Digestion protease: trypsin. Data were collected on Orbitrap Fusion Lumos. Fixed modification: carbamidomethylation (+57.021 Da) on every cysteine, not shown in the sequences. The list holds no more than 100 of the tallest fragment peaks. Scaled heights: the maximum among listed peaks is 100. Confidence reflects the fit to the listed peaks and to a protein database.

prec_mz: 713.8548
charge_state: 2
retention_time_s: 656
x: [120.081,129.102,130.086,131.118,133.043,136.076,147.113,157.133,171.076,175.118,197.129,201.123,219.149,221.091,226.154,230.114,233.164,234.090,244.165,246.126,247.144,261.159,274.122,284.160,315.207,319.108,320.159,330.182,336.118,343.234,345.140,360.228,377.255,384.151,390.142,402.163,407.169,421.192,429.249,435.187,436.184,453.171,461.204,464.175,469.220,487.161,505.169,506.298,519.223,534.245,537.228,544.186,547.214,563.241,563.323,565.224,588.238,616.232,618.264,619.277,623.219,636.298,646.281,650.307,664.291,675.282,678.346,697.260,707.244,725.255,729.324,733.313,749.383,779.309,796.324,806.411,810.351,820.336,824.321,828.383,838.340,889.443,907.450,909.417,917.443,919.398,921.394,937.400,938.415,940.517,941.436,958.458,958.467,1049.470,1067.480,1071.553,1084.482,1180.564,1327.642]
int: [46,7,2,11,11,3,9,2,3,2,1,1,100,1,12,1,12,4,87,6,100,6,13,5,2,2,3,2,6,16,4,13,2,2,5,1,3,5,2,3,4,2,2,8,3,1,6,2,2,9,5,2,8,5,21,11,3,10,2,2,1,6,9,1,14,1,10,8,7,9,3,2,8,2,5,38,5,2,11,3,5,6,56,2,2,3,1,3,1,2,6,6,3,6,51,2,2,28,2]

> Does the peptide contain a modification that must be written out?
Nope.

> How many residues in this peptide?
Length: 13 residues.

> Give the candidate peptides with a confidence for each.
VFLCTGADGYVPK, 99%

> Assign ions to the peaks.
120.08,immonium F
129.10,y1-18
130.09,y1-17
133.04,immonium C(cam)
136.08,immonium Y
147.11,y1
197.13,internal VP
219.15,a2
221.09,internal GY
226.15,y2-18
230.11,internal TGA
233.16,internal FL-28
244.17,y2
246.13,internal LC-28
247.14,b2
261.16,internal FL
274.12,internal LC
319.11,internal CTG
320.16,internal GYV
336.12,internal DGY
343.23,y3
345.14,internal TGAD
360.23,b3
390.14,internal CTGA
421.19,internal FLC
435.19,internal DGYV
506.30,y4
534.25,y10(2+)
563.32,y5
678.35,y6
749.38,y7
806.41,y8
889.44,y9-18
907.45,y9
1049.47,y10-18
1067.48,y10
1084.48,b10
1180.56,y11
1327.64,y12

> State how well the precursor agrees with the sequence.
Compared with the calculated m/z (713.8554), the error amounts to -0.8 ppm.

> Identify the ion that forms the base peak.
m/z 219.149 is assigned as a2, that is, the first 2 residues (VF), charge 1+, minus CO.

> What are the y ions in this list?
y1, y2, y3, y4, y5, y6, y7, y8, y9, y10, y11 and y12.

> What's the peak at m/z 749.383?
m/z 749.383 is identified as y7, representing the last 7 residues (ADGYVPK), charge 1+.